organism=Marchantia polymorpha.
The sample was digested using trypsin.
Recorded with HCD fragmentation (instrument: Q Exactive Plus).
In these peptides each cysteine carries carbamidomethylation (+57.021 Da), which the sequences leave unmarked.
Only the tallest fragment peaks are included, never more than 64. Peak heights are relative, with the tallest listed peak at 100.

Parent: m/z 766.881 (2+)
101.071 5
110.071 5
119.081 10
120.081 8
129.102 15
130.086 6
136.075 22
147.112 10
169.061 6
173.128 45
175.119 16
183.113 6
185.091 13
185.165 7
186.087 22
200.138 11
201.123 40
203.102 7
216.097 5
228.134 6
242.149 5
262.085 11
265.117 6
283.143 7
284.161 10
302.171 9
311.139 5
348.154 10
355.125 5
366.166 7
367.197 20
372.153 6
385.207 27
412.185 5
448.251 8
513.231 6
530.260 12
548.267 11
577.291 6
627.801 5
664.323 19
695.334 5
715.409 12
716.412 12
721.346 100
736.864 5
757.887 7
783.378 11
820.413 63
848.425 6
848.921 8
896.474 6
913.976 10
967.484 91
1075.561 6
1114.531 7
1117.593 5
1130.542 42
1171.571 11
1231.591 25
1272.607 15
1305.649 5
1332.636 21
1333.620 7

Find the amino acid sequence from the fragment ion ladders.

The precursor ion at m/z 766.881 carries charge 2+, so its neutral mass is 1531.747 Da.

We read the y series from the C-terminus, starting from water plus a proton (19.018):
y1 175.119: +156.101 = R
y 448.251: +273.132 = maybe C(+57.02) + L/I; order not shown
y 577.291: +129.040 = E
y 664.323: +87.032 = S
y 721.346: +57.023 = G
y 820.413: +99.067 = V
y 967.484: +147.071 = F
y 1130.542: +163.058 = Y
y 1231.591: +101.049 = T
y 1332.636: +101.045 = T
Step from the final y ion to the whole peptide (MH+): 200.12 = maybe L/I + S, or T + V; order not shown

b series, read from the N-terminus, beginning at a proton (1.007):
b2 201.123: +200.116 = maybe L/I + S, or T + V; order not shown
b3 302.171: +101.048 = T

From these steps alone: (200.116 Da)TTYFVGSE(273.132 Da)R.

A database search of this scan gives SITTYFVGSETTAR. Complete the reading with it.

Gap 200.116 -> SI (200.116)
Gap 273.132 -> TTA (273.132)
The peptide's calculated mass is 1531.752 Da.

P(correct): 99%
Fragment assignments: 120.081 [F immonium], 136.075 [Y immonium], 173.128 [a2+], 175.119 [y1+], 183.113 [b2-H2O+], 185.091 [internal TT-H2O], 201.123 [b2+], 203.102 [internal TT], 265.117 [internal TY], 283.143 [internal YF-CO], 284.161 [b3-H2O+], 302.171 [b3+], 311.139 [internal YF], 348.154 [internal TTY-H2O], 366.166 [internal TTY], 385.207 [b4-H2O+], 412.185 [internal TYF], 448.251 [y4+], 513.231 [internal TTYF], 548.267 [b5-H2O+], 577.291 [y5+], 664.323 [y6+], 695.334 [b6-H2O+], 721.346 [y7+], 820.413 [y8+], 967.484 [y9+], 1130.542 [y10+], 1231.591 [y11+], 1332.636 [y12+]